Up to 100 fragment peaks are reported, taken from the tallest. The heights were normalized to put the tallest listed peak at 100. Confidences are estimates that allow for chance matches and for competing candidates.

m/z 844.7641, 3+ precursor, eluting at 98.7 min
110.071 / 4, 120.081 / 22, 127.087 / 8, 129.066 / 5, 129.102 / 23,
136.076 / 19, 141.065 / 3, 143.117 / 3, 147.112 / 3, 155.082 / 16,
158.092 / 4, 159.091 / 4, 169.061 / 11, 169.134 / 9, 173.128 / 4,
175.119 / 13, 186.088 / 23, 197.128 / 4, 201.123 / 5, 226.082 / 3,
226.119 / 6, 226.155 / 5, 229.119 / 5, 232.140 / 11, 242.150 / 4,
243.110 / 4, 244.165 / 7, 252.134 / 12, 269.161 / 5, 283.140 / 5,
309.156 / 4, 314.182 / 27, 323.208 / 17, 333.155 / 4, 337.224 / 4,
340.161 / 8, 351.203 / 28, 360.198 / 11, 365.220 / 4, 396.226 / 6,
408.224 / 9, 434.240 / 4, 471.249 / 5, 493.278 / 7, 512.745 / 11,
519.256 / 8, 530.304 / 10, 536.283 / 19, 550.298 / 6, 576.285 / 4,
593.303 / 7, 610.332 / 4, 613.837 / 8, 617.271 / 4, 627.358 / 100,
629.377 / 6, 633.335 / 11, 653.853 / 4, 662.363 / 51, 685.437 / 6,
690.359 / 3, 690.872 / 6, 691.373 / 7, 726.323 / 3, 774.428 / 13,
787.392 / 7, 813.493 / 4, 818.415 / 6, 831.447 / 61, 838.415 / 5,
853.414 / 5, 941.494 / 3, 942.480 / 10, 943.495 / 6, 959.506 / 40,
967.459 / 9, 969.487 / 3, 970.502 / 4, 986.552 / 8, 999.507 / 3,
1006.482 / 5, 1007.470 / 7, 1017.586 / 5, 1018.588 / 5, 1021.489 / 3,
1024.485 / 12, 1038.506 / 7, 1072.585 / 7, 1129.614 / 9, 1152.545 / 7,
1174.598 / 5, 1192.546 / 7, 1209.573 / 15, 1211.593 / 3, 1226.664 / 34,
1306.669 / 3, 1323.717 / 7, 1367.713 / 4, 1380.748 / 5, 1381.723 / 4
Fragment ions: {"imm F": 120.081, "internal PG-CO": 127.087, "imm Y": 136.076, "internal PG": 155.082, "a2": 158.092, "b2-NH3": 169.061, "internal PV-CO": 169.134, "y1": 175.119, "b2": 186.088, "internal PV": 197.128, "internal QP": 226.119, "y2": 232.140, "internal LQ": 242.150, "internal PGP": 252.134, "b3": 283.140, "internal GPPG": 309.156, "y6 2+": 314.182, "internal QGF": 333.155, "b4": 340.161, "internal PGPV": 351.203, "y3": 360.198, "internal PPGL": 365.220, "internal PGLQ": 396.226, "internal PGPVG": 408.224, "internal PPGLQ": 493.278, "b6-NH3": 519.256, "y5": 530.304, "b6": 536.283, "internal PPGLQG": 550.298, "b7-NH3": 576.285, "b7": 593.303, "y6-NH3": 610.332, "y12 2+": 613.837, "internal PQGYNG": 617.271, "y6": 627.358, "y13-NH3 2+": 653.853, "y13 2+": 662.363, "b8": 690.359, "y14 2+": 690.872, "y14 2+ 13C": 691.373, "y7": 774.428, "b9": 818.415, "y8": 831.447, "y9-NH3": 942.480, "y9": 959.506, "y19 2+": 970.502, "b11": 1038.506, "y10": 1072.585, "y11": 1129.614, "b12": 1152.545, "b13-NH3": 1192.546, "b13": 1209.573, "y12": 1226.664, "y13": 1323.717, "y14": 1380.748}
Top candidate: GQPGPVGPQGYNGPPGLQGFPGLQGR, 99%
Theoretical neutral mass: 2531.2670 Da
Share of listed intensity explained: 74%
Backbone bonds with an ion: 21 of 25
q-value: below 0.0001
Protein match: Collagen alpha-2(IV) chain (COL4A2, P08572)
Protein positions: 61-86
Species: Homo sapiens
Observed mass: 2531.270 Da
Stretches of unproven order: G1-Q2, P5-V6, G10-Y11, G22-L23

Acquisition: Species sampled: Homo sapiens. Sample details: strain: LN308 glioblastoma cell line; material: conditioned medium (secretome); medium: serum-free DMEM; extract: ethanol-precipitated proteins, tryptic digest. Digest: trypsin. Fragment spectra were generated by HCD and measured on Q Exactive.